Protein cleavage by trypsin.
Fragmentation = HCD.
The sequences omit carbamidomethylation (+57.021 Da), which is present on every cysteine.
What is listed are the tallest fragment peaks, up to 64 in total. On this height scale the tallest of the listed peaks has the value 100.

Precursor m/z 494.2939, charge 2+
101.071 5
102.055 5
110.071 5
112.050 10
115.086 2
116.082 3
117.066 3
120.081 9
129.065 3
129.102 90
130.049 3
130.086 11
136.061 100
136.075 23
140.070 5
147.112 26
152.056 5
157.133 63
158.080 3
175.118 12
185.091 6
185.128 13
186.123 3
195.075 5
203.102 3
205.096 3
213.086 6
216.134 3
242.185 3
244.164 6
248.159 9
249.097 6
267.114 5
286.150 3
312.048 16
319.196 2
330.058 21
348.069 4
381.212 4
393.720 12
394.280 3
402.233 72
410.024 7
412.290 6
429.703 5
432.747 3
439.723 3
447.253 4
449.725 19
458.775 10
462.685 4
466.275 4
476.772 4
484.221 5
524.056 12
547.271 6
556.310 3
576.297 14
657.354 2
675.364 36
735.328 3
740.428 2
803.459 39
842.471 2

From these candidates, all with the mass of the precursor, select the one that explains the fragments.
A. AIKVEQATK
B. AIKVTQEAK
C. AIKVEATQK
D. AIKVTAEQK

The answer is AIKVEQATK, option A.

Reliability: very strong, 99%
Fragment annotation:
- 129.10: y(1)-H2O
- 402.23: y(7)++
- 157.13: a(2)
- 803.46: y(7)
- 675.36: y(6)
- 147.11: y(1)
- 576.30: y(5)
- 185.13: b(2)
- 393.72: y(7)-NH3++
- 130.09: y(1)-NH3
- 458.78: y(8)++
- 248.16: y(2)
- 412.29: b(4)
- 102.06: imm. E
- 101.07: imm. Q
- 447.25: y(4)
- 394.28: b(4)-H2O
- 242.19: int. IK
- 319.20: y(3)
- 740.43: b(7)
- 657.35: y(6)-H2O